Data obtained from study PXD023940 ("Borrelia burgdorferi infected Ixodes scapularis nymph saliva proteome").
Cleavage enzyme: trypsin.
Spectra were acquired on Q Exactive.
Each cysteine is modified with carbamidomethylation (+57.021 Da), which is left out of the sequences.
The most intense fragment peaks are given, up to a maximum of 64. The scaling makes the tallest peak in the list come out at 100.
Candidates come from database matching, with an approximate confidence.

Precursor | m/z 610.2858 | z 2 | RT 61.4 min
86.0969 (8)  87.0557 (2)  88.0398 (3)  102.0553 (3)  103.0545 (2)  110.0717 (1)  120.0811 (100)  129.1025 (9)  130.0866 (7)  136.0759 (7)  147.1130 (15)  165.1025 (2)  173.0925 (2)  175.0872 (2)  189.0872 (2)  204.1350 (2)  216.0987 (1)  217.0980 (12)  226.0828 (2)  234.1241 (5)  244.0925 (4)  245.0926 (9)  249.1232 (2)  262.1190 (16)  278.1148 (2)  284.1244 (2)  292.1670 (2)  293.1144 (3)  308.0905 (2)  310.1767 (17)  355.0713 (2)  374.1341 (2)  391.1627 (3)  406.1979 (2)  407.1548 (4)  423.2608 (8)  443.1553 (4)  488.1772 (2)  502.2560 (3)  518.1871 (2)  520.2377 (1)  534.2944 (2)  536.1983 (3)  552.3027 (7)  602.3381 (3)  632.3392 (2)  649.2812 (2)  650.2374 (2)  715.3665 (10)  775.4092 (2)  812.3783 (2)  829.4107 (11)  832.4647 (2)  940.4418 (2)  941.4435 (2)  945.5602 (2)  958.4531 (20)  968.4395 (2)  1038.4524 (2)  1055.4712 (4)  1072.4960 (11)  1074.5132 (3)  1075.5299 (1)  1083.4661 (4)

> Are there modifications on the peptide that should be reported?
No, none.

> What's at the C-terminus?
K, that is, lysine.

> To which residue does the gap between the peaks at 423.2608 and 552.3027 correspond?
gap=129.0419; residue=glutamate (E); residue mass=129.0426

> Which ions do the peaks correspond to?
86.0969: Imm-L/I | 87.0557: Imm-N | 102.0553: Imm-E | 120.0811: Imm-F | 129.1025: y1-H2O | 130.0866: y1-NH3 | 136.0759: Imm-Y | 147.1130: y1 | 216.0987: internal NE-CO | 226.0828: internal NE-H2O | 234.1241: a2 | 244.0925: internal NE | 245.0926: b2-NH3 | 262.1190: b2 | 278.1148: internal NY | 292.1670: y2-H2O | 293.1144: internal YE | 310.1767: y2 | 374.1341: b3-NH3 | 391.1627: b3 | 406.1979: internal YEI | 407.1548: internal ENY | 423.2608: y3 | 488.1772: b4-NH3 | 520.2377: internal NYEI | 534.2944: y4-H2O | 536.1983: internal ENYE | 552.3027: y4 | 715.3665: y5 | 812.3783: y6-NH3 | 829.4107: y6 | 940.4418: y7-H2O | 941.4435: y7-H2O 13C | 958.4531: y7 | 1055.4712: y8-NH3 | 1072.4960: y8

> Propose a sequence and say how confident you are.
FNENYEIYK - high